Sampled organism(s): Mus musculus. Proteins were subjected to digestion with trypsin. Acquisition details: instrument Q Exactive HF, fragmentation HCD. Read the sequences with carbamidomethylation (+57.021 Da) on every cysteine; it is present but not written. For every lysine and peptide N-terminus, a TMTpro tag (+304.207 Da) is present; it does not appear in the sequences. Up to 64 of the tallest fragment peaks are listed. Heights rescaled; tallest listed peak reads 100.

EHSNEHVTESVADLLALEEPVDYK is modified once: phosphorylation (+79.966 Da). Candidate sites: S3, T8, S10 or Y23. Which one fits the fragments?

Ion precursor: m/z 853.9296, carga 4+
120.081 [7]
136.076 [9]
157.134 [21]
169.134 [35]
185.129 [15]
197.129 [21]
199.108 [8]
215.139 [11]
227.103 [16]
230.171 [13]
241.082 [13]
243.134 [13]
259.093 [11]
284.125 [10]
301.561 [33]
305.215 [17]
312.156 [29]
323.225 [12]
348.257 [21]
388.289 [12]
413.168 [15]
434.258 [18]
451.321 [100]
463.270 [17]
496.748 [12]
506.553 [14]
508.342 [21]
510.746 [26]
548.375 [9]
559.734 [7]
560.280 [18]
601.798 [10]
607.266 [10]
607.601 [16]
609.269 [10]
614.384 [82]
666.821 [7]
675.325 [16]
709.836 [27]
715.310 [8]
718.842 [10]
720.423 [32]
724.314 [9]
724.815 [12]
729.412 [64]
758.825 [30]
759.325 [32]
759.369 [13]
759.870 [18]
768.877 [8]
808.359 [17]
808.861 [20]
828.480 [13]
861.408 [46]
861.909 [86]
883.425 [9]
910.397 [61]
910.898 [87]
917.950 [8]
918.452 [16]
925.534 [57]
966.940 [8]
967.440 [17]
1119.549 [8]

The modified residue is S3: EHS[+79.9663]NEHVTESVADLLALEEPVDYK. Ion(s) b6²⁺ at 559.734 and b7²⁺ at 609.269: match for S3, no match for T8. ion(s): b6²⁺ at 559.734, b7²⁺ at 609.269 and b9²⁺ at 724.314 | fits: S3 | does not fit: S10. A modification at S3 accounts for y2 at 614.384, y3 at 729.412 and b13²⁺ at 910.397, whereas one at Y23 does not.

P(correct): 99%
Marked peaks: immonium Y 136.076, int LA-CO 157.134, int PV-CO 169.134, int LA 185.129, int PV 197.129, int EP-CO 199.108, int LE-CO 215.139, int EP 227.103, int EE-H2O 241.082, int LE 243.134, int EE 259.093, intact tag 305.215, int PVD 312.156, b1 434.258, y1 451.321, y5²⁺ 463.270, b6-H3PO4²⁺ 510.746, b6²⁺ 559.734, b7-H3PO4²⁺ 560.280, b13³⁺ 607.266, b13³⁺ M+1 607.601, b7²⁺ 609.269, y2 614.384, b9-H3PO4²⁺ 675.325, b9-H2O²⁺ 715.310, b10-H3PO4²⁺ 718.842, b9²⁺ 724.314, b9²⁺ M+1 724.815, y3 729.412, b10-H2O²⁺ 758.825, b10-H2O²⁺ M+1 759.325, b11-H2O²⁺ 808.359, b11-H2O²⁺ M+1 808.861, y4 828.480, b13-H3PO4²⁺ 861.408, b13-H3PO4²⁺ M+1 861.909, b5-H3PO4 883.425, b13²⁺ 910.397, b13²⁺ M+1 910.898, b14-H3PO4²⁺ 917.950, b14-H3PO4²⁺ M+1 918.452, y5 925.534, b14²⁺ 966.940, b14²⁺ M+1 967.440, b7-H3PO4 1119.549